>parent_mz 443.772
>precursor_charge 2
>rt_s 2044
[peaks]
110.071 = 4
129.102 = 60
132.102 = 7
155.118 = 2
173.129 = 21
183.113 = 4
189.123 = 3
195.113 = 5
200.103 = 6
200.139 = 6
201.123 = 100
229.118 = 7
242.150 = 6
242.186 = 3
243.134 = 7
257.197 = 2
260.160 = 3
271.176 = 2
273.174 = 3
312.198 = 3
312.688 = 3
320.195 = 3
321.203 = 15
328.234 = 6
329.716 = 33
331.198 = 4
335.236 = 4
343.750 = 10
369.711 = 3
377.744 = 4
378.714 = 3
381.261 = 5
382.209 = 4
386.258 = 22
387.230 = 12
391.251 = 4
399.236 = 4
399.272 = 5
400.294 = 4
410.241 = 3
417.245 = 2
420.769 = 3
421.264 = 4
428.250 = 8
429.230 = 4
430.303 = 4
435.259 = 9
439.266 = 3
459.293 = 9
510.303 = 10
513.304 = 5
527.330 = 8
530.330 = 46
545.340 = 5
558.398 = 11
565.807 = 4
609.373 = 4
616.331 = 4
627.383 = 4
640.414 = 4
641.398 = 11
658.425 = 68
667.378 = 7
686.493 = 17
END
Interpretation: DIKAKAQL
Confidence: 99%
Modified residues: none
Chemical formula: C39H71N11O12
Monoisotopic mass: 885.5284 Da
From protein: Putative Polycomb group protein ASXL2 (ASXL2, Q76L83)
Taxon: Homo sapiens
Observed mass: 885.529 Da
Identified fragments: [(132.102, "y1"), (200.103, "internal AQ"), (200.139, "internal KA"), (201.123, "a2"), (229.118, "b2"), (242.150, "y2-H2O"), (242.186, "internal IK"), (243.134, "y2-NH3"), (260.160, "y2"), (271.176, "internal AKA"), (321.203, "y6-NH3 2+"), (328.234, "internal KAK"), (329.716, "y6 2+"), (331.198, "y3"), (369.711, "b7-NH3 2+"), (377.744, "y7-NH3 2+"), (386.258, "y7 2+"), (399.236, "internal AKAQ"), (399.272, "internal KAKA"), (410.241, "b4-H2O"), (428.250, "b4"), (435.259, "parent-NH3 2+"), (459.293, "y4"), (513.304, "y5-NH3"), (530.330, "y5"), (609.373, "b6-H2O"), (627.383, "b6"), (641.398, "y6-NH3"), (658.425, "y6")]

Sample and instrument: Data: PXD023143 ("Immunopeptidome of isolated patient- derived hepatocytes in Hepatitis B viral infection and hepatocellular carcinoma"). Species sampled: Homo sapiens. Take into account that no protease digestion was applied to these peptides. Instrument used: Orbitrap Fusion Lumos. Fragmentation used: HCD.